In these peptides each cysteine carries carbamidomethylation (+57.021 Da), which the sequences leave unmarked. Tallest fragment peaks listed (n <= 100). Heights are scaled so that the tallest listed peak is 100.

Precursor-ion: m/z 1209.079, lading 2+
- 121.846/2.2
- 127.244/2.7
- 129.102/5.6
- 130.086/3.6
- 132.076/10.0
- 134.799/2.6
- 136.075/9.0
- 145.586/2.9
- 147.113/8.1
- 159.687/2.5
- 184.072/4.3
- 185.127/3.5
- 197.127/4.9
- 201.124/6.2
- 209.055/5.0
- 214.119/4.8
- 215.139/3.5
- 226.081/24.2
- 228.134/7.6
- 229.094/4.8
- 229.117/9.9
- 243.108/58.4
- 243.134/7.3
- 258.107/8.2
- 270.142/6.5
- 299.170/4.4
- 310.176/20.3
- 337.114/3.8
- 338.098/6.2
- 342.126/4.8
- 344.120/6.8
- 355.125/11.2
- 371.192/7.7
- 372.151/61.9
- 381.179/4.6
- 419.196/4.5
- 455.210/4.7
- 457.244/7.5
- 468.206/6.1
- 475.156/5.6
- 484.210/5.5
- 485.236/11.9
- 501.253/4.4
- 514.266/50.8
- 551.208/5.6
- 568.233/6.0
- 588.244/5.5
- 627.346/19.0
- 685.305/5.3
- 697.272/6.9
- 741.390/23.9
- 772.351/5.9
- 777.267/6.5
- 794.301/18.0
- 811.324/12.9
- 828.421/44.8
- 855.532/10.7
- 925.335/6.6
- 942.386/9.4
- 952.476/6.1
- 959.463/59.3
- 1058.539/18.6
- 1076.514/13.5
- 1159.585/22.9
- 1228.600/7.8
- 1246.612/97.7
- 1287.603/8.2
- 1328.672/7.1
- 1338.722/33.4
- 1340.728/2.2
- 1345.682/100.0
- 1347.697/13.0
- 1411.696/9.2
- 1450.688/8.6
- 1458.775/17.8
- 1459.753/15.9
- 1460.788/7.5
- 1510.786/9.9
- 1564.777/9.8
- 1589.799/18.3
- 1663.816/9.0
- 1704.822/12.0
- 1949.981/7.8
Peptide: NQELNNDMIVSTVMSNLGFYK (firm)
Chemical formula: C104H165N27O35S2; Share of listed intensity explained: 70%; Protein: Phosphoglucosamine mutase (glmM, P65704); Location: 274-294
Labelled peaks: 129.102 y(1)-H2O+, 130.086 y(1)-NH3+, 136.075 immonium Y, 147.113 y(1)+, 201.124 int. TV, 215.139 int. EL-CO, 226.081 b(2)-NH3+, 228.134 int. LN, 229.094 int. NN, 243.108 b(2)+, 243.134 int. EL, 258.107 int. QE, 310.176 y(2)+, 344.120 int. NND, 355.125 b(3)-NH3+, 371.192 int. QEL, 372.151 b(3)+, 419.196 int. STVM, 457.244 y(3)+, 468.206 b(4)-NH3+, 475.156 int. NNDM, 485.236 b(4)+, 514.266 y(4)+, 627.346 y(5)+, 741.390 y(6)+, 811.324 b(7)-NH3+, 828.421 y(7)+, 959.463 y(8)+, 1058.539 y(9)+, 1159.585 y(10)+, 1228.600 y(11)-H2O+, 1246.612 y(11)+, 1328.672 y(12)-NH3+, 1345.682 y(12)+, 1458.775 y(13)+, 1589.799 y(14)+, 1704.822 y(15)+

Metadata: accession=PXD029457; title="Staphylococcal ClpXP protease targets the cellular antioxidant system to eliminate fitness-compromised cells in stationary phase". Origin (species): Staphylococcus aureus. The protease here was trypsin. The instrument in this experiment was Orbitrap Fusion Lumos.